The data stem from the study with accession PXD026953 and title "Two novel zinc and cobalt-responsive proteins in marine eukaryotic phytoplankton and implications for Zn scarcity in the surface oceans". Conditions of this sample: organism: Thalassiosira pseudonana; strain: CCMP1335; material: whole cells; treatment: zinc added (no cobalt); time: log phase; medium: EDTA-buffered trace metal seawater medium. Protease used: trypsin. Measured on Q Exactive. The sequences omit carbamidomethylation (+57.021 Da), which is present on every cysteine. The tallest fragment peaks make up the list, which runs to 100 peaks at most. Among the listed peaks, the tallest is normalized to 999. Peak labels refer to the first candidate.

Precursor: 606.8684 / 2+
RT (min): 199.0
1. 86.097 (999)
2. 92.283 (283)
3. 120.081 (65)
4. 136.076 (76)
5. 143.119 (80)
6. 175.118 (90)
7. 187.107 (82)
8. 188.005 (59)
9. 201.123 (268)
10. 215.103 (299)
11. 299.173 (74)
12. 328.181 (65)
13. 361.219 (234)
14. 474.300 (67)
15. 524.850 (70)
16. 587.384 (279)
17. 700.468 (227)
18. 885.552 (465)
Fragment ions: [(175.118, "y1"), (361.219, "y3"), (474.300, "y4"), (587.384, "y5"), (700.468, "y6"), (885.552, "y8"), (215.103, "b2"), (328.181, "b3"), (187.107, "a2"), (201.123, "internal LS"), (299.173, "internal IGQ"), (86.097, "L/I immonium")]
Rank 1: VDIGQILLSVR [85%]; or VDIGQILISVR [15%]
Elemental formula: C54H97N15O16
Monoisotopic mass: 1211.7238 Da
Explained intensity: 83%
Bonds covered: 7 of 10
Residues the ladder does not order: V1-D2, G4-Q5, S9-V10